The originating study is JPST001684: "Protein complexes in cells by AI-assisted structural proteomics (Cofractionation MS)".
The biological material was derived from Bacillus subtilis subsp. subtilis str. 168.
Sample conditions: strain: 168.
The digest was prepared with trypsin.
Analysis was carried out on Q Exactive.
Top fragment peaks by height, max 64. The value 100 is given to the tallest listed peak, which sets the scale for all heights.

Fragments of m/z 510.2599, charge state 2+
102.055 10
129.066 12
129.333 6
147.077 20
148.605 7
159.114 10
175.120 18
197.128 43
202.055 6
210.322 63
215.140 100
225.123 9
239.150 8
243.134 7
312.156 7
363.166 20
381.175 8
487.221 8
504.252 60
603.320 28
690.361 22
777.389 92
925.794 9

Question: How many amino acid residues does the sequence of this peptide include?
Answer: 9 residues.

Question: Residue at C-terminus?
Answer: Arginine (R).

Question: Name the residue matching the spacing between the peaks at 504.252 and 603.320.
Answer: They sit 99.068 apart, and that matches valine (V) (residue mass 99.068).

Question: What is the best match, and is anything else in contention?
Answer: {"ELSSVNNTR": "high"}

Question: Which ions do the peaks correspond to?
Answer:
215.140	a2
777.389	y7
504.252	y4
603.320	y5
690.361	y6
175.120	y1
102.055	a1
225.123	b2-H2O
487.221	y4-NH3
243.134	b2
312.156	b3-H2O

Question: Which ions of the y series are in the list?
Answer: y1, y4, y5, y6 and y7.